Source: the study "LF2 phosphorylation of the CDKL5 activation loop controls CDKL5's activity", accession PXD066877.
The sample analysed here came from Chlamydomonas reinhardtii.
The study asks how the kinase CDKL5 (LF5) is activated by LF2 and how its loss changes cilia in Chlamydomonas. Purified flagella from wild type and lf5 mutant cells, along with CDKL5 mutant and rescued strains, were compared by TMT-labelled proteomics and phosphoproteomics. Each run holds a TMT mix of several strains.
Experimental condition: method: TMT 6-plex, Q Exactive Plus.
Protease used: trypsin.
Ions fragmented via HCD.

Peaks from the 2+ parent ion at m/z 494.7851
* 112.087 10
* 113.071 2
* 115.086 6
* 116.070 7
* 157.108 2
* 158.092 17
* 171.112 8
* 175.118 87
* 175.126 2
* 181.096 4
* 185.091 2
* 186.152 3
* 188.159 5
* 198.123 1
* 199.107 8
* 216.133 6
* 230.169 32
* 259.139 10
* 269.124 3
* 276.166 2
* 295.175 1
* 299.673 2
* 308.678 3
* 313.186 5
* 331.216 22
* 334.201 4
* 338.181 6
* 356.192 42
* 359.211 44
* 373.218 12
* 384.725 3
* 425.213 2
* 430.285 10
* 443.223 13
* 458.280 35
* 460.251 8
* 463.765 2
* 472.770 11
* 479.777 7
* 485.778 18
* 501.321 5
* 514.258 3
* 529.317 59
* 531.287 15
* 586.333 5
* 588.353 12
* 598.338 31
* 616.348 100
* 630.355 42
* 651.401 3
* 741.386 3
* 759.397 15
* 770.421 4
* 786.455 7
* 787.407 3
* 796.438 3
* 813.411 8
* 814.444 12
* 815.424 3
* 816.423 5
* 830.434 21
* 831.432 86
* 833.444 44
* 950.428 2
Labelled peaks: 112.087: immonium R-NH3, 157.108: y1-H2O, 158.092: y1-NH3, 171.112: int VA, 175.118: y1, 181.096: int PT-H2O, 185.091: int SP, 199.107: int PT, 230.169: cleaved tag, 259.139: y2-NH3, 276.166: y2, 331.216: a1, 356.192: y3-NH3, 359.211: b1, 373.218: y3, 430.285: a2, 443.223: y4-NH3, 458.280: b2, 460.251: y4, 485.778: p-H2O++, 501.321: a3, 514.258: y5-NH3, 529.317: b3, 531.287: y5, 588.353: a4, 598.338: b4-H2O, 616.348: b4, 630.355: y6, 786.455: a6, 796.438: b6-H2O, 814.444: b6
Possible sequences:
1. [TMT6plex]-EVASPTR (0.99)
Modified residues: a TMT 6/10/11-plex tag on the N-terminus; Formula: C39[13C]4H74N11[15N]O14; Calculated monoisotopic mass: 987.5552 Da; Mass error: +0.5 ppm; Share of listed intensity explained: 70%; Bond coverage: 6 of 6; Protein match: Uncharacterized protein (CHLRE_10g428664v5, A0A2K3D9P4); Measured neutral mass: 987.556 Da